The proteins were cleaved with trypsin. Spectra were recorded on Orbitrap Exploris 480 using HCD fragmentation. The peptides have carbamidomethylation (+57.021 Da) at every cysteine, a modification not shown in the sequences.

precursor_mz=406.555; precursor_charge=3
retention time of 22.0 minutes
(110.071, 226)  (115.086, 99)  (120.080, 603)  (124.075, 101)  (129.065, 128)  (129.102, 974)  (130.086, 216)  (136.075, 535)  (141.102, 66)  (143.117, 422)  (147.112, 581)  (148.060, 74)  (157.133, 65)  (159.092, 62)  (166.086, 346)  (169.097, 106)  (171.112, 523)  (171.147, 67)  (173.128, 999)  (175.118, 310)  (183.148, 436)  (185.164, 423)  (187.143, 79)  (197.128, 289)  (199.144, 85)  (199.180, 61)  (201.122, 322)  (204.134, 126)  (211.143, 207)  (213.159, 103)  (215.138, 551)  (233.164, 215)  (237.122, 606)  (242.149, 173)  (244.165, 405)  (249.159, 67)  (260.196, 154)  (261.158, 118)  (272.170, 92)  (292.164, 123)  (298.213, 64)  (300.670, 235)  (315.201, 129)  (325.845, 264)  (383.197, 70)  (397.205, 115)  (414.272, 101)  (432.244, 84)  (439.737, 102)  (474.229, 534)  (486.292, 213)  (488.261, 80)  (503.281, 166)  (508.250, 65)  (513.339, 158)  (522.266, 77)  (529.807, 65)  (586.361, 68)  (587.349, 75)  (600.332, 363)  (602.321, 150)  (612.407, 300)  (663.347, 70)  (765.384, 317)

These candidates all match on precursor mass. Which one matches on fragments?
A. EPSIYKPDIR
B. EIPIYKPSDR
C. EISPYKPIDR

The answer is B. The matched b and y ions number 2 for A, 8 for B and 3 for C.

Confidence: 99%
Annotation: 175.118: y(1) +R, 474.229: y(4) +PSD, 602.321: y(5) +K, 765.384: y(6) +Y, 383.197: y(6)++, 439.737: y(7)++ +I, 488.261: y(8)++ +P, 325.845: y(8)+++, 522.266: b(9)++, 215.138: a(2), 136.075: Imm-Y